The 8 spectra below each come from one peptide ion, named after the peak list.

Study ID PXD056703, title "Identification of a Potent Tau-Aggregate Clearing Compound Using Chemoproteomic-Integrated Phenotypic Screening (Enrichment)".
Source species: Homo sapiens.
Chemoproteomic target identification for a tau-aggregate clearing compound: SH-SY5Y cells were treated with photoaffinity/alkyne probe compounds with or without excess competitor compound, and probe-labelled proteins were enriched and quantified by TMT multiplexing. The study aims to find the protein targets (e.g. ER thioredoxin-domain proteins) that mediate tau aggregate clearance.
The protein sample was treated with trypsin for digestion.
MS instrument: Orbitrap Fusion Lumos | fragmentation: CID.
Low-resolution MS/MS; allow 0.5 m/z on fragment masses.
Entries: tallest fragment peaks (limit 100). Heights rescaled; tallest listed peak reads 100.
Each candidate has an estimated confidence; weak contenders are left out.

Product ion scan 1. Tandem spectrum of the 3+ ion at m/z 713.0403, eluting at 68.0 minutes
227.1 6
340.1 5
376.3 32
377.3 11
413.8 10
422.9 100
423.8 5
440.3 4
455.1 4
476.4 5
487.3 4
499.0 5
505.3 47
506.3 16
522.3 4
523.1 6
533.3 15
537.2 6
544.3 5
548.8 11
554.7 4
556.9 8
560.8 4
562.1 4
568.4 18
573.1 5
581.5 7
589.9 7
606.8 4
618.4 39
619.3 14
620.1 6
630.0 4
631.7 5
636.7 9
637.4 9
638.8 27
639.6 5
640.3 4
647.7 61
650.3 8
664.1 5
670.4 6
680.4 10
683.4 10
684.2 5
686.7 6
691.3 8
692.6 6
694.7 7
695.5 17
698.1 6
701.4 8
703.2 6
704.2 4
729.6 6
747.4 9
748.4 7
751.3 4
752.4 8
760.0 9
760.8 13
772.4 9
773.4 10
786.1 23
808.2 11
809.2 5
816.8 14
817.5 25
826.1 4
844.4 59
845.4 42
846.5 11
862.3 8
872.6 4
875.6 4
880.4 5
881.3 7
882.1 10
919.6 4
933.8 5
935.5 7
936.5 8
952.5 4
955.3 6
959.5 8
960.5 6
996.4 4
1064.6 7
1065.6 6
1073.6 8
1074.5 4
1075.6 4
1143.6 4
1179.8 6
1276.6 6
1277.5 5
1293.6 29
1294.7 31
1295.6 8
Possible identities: {"LDADK[+229.1629]YENDPELEK[+229.1629]": "99%"}
Peak labels:
376.3,y(1)
377.3,y(1) M+1
422.9,y(5)++
487.3,y(2)-H2O
505.3,y(2)
506.3,y(2) M+1
533.3,b(7)++
589.9,b(8)++
618.4,y(3)
619.3,y(3) M+1
638.8,b(9)-NH3++ or b(9)-H2O++
647.7,b(9)++
683.4,y(9)++
747.4,y(4)
760.8,b(11)++
772.4,b(5)
816.8,b(12)++
844.4,y(5)
862.3,y(10)++
919.6,y(11)++
935.5,b(6)
959.5,y(6)
960.5,y(6) M+1
1064.6,b(7)
1065.6,b(7) M+1
1073.6,y(7)
1074.5,y(7) M+1
1293.6,b(9)

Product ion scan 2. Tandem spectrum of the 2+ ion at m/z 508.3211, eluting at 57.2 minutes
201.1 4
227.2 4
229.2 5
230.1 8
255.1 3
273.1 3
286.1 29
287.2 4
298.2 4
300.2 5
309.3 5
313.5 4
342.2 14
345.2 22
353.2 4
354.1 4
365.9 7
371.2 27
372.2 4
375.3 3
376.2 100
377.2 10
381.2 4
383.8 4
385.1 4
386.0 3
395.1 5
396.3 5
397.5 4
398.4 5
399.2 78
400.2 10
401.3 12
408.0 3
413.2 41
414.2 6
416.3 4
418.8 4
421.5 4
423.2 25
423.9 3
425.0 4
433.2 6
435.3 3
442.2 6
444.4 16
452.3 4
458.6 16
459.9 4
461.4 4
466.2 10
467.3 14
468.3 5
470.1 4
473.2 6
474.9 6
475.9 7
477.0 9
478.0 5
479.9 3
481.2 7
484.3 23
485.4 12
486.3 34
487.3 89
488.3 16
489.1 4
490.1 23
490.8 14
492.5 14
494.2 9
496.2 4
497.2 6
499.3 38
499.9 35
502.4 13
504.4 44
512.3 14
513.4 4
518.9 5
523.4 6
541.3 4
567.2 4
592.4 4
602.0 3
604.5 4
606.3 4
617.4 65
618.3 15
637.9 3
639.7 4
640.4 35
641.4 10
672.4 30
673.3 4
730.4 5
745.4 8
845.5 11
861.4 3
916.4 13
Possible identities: {"AVDLIQK[+229.1629]": "99%"}
Peak labels:
286.1,b(3)
371.2,a(4)
376.2,y(1)
377.2,y(1) M+1
381.2,b(4)-H2O
399.2,b(4)
400.2,b(4) M+1
423.2,y(5)++
484.3,a(5)
486.3,y(2)-H2O
487.3,y(2)-NH3
488.3,y(2)-NH3 M+1
499.3,precursor-H2O++
504.4,y(2)
512.3,b(5)
513.4,b(5) M+1
617.4,y(3)
618.3,y(3) M+1
640.4,b(6)
641.4,b(6) M+1
730.4,y(4)
845.5,y(5)

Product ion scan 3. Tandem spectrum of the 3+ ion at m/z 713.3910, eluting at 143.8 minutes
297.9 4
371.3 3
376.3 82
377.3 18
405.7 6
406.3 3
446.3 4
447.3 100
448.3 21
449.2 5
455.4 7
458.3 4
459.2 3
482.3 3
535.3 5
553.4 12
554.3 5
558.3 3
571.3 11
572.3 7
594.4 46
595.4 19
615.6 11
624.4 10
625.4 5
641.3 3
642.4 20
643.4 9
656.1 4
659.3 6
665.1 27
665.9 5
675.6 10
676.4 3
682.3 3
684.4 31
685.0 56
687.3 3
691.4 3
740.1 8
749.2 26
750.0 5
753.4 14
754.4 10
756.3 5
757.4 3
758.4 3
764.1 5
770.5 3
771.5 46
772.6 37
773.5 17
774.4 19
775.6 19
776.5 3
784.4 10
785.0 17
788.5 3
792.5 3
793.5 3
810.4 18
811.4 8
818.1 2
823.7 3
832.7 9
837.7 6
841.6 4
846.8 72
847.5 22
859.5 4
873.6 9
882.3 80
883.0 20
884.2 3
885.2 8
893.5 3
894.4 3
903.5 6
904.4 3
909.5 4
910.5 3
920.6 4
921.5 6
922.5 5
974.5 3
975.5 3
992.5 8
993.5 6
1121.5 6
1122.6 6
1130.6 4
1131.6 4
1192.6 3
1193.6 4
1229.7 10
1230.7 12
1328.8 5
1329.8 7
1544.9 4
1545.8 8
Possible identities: {"SLVASLAEPDFVVTDFAK[+229.1629]": "99%"}
Peak labels:
371.3,b(4)
376.3,y(1)
377.3,y(1) M+1
447.3,y(2)
448.3,y(2) M+1
458.3,b(5)
553.4,b(6)-H2O
554.3,b(6)-H2O M+1
571.3,b(6)
594.4,y(3)
595.4,y(3) M+1
615.6,b(12)++
624.4,b(7)-H2O
625.4,b(7)-H2O M+1
642.4,b(7)
643.4,b(7) M+1
665.1,b(13)++
675.6,y(10)-H2O++
684.4,y(10)++
691.4,y(4)-H2O
749.2,y(11)++
753.4,b(8)-H2O
771.5,b(8)
784.4,y(12)++
792.5,y(5)-H2O
810.4,y(5)
811.4,y(5) M+1
846.8,b(16)++
882.3,b(17)++
909.5,y(6)
910.5,y(6) M+1
1130.6,b(11)
1229.7,b(12)
1328.8,b(13)
1544.9,b(15)

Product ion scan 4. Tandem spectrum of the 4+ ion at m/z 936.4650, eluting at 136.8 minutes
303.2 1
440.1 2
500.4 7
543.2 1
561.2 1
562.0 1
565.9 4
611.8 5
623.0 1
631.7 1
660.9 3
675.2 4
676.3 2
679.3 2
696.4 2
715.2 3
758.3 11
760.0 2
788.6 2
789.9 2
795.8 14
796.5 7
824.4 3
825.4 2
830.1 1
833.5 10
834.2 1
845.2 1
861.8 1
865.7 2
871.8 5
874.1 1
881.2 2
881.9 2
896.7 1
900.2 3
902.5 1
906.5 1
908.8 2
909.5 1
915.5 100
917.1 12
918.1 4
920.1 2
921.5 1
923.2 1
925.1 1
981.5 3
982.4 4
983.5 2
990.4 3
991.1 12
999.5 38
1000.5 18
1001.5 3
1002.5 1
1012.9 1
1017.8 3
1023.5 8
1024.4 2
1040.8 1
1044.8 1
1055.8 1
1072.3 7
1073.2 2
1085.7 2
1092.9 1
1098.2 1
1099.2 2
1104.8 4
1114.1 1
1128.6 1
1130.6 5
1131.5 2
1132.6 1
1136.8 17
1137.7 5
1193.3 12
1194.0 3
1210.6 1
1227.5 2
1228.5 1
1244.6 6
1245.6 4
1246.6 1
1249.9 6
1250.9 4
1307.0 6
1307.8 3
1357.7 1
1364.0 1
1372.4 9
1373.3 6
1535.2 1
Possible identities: {"[+229.1629]-ADNNFNK[+229.1629]EQQNAFYEILNMPNLNEEQR picked at isotope +1": "99%"}
Peak labels:
500.4,y(8)++
565.9,y(9)++
675.2,y(5)
676.3,y(5) M+1
788.6,y(6)
824.4,b(10)++
915.5,b(19)+++
917.1,b(12)++
991.1,y(16)++
999.5,y(8)
1000.5,y(8) M+1
1072.3,b(14)++
1130.6,y(9)
1131.5,y(9) M+1
1136.8,b(15)++
1193.3,b(16)++
1244.6,y(10)
1249.9,b(17)++
1307.0,b(18)++
1372.4,b(19)++

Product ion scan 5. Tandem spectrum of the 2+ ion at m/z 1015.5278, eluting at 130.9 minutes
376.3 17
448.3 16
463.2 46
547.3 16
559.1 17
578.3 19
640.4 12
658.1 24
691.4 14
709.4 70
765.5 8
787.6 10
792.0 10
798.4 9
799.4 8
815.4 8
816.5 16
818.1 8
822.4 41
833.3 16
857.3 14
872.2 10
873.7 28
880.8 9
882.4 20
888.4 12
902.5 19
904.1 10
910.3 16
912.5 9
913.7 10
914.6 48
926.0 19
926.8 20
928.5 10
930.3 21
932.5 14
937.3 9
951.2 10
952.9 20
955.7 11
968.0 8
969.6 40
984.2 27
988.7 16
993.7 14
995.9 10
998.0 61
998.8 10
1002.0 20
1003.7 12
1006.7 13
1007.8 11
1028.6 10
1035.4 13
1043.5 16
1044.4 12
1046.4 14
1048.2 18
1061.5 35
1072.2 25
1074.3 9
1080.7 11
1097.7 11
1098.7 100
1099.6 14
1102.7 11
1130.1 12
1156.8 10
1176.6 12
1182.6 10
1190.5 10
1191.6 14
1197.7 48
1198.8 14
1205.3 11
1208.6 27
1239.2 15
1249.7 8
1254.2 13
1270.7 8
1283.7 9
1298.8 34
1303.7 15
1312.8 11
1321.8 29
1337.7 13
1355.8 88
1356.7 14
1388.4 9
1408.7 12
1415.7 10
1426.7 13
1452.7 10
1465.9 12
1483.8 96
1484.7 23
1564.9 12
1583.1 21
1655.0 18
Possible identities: {"AVNYVGAGTVEFIMDSK[+229.1629]": "99%"}
Peak labels:
376.3,y(1)
448.3,b(4)
463.2,y(2)
547.3,b(5)
578.3,y(3)
691.4,y(4)-H2O
709.4,y(4)
792.0,y(13)++
815.4,b(9)-H2O
816.5,b(9)-NH3
822.4,y(5)
873.7,y(14)++
914.6,b(10)-H2O
932.5,b(10)
969.6,y(6)
1006.7,precursor-H2O++
1061.5,b(11)
1098.7,y(7)
1099.6,y(7) M+1
1191.6,b(12)-NH3
1197.7,y(8)
1198.8,y(8) M+1
1208.6,b(12)
1298.8,y(9)
1303.7,b(13)-H2O
1321.8,b(13)
1337.7,y(10)-H2O
1355.8,y(10)
1356.7,y(10) M+1
1408.7,y(11)-H2O
1426.7,y(11)
1452.7,b(14)
1483.8,y(12)
1484.7,y(12) M+1

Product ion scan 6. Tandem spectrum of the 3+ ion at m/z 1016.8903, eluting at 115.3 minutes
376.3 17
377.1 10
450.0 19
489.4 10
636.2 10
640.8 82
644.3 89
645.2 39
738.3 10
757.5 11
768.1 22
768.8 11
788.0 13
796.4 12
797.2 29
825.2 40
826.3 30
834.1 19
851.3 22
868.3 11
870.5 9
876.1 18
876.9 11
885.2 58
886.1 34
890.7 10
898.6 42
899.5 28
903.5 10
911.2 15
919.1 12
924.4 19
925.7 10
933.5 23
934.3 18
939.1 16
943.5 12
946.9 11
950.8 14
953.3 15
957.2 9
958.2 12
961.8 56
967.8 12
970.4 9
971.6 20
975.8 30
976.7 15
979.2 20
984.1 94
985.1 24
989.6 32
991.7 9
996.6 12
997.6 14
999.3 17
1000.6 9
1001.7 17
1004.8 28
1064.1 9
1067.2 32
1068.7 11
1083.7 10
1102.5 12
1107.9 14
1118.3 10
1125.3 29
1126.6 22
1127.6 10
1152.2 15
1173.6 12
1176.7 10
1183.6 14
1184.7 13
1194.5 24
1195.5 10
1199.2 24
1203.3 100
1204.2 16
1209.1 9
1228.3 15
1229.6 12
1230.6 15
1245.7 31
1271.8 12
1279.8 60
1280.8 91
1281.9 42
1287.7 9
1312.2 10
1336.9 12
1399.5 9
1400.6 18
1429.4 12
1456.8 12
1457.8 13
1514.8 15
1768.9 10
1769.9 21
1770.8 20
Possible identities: {"[+229.1629]-GSGGGVPGGSETGGLGGPGTPGGGLPQLALK[+229.1629] picked at isotope +1": "90%"}
Peak labels:
376.3,y(1)
450.0,y(6)++
489.4,y(2)
640.8,y(11)++
644.3,b(6)
645.2,b(6) M+1
757.5,b(17)++
768.1,y(14)++
796.4,y(15)++
825.2,y(16)++
876.1,b(20)-H2O++
885.2,b(20)++
898.6,y(6)
899.5,y(6) M+1
924.4,b(10)-H2O or b(21)-H2O++
933.5,b(21)++
961.8,b(22)++
1068.7,y(8)
1229.6,b(13)
1279.8,y(11)
1280.8,y(27)++
1336.9,b(30)++
1399.5,b(15)
1456.8,b(16)
1457.8,b(16) M+1
1768.9,b(20)

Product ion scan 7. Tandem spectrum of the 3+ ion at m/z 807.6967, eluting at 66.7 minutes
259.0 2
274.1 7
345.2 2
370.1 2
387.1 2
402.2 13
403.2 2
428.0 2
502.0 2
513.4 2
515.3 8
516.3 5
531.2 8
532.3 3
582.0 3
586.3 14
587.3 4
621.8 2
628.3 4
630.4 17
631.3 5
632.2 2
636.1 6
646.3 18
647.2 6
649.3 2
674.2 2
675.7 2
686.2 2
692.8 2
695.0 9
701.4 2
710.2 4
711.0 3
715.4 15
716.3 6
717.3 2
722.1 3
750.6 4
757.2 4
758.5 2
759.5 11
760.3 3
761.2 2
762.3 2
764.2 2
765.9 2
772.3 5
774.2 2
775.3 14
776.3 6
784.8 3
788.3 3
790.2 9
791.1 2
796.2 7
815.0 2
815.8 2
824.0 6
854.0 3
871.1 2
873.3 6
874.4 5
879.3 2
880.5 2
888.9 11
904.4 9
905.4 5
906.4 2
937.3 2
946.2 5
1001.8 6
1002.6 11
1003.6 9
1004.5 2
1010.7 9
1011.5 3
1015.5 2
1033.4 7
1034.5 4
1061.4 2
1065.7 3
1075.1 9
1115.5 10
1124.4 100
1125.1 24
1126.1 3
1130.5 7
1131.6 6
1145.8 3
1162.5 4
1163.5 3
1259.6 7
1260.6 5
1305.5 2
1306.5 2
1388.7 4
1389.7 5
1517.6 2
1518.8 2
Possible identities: {"[+229.1629]-N[+0.9840]GLAEGTEQEEEEEDEQVR": "99%"}
Peak labels:
274.1,y(2)
345.2,b(1)
402.2,y(3) or b(2)
515.3,b(3)
531.2,y(4)
532.3,y(4) M+1
582.0,y(9)++
586.3,b(4)
587.3,b(4) M+1
628.3,y(5)-H2O
630.4,b(10)++
646.3,y(5)
647.2,y(5) M+1
695.0,b(11)++
715.4,b(5)
716.3,b(5) M+1
759.5,b(12)++
772.3,b(6)
775.3,y(6)
776.3,y(6) M+1
854.0,y(14)++
888.9,b(14)++
904.4,y(7)
905.4,y(7) M+1
1002.6,b(8)
1003.6,b(8) M+1
1010.7,y(17)++ or b(16)++
1033.4,y(8)
1034.5,y(8) M+1
1124.4,b(18)++
1130.5,b(9)
1131.6,b(9) M+1
1162.5,y(9)
1163.5,y(9) M+1
1259.6,b(10)
1260.6,b(10) M+1
1388.7,b(11)
1517.6,b(12)

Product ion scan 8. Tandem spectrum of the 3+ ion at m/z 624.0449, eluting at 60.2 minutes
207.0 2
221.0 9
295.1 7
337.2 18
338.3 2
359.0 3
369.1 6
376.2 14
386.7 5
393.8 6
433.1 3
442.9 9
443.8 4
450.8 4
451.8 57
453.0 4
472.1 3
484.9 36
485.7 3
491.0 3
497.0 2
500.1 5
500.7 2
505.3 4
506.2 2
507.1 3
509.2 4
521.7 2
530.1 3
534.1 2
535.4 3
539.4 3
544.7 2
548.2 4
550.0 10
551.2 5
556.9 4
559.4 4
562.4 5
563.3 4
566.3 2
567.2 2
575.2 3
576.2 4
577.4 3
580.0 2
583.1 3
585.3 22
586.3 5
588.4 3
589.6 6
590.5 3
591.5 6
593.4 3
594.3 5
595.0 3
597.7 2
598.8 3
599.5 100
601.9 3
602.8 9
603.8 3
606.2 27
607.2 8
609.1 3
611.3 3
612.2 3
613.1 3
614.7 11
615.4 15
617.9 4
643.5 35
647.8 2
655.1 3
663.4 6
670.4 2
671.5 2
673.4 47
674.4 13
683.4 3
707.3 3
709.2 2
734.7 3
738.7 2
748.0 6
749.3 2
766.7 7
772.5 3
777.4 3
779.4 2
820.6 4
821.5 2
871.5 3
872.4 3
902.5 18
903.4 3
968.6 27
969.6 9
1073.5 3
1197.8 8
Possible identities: {"K[+229.1629]VQPGYPVVPAEK[+229.1629]": "98%"}
Peak labels:
337.2,y(4)++
376.2,y(1)
442.9,b(6)-H2O++
451.8,b(6)++
484.9,y(7)++
505.3,y(2)
550.0,b(8)++
566.3,y(8)++
585.3,b(3)
586.3,b(3) M+1
599.5,b(9)++
643.5,y(10)++
673.4,y(4)
674.4,y(4) M+1
772.5,y(5)
871.5,y(6)
902.5,b(6)
903.4,b(6) M+1
968.6,y(7)
969.6,y(7) M+1
1197.8,b(9)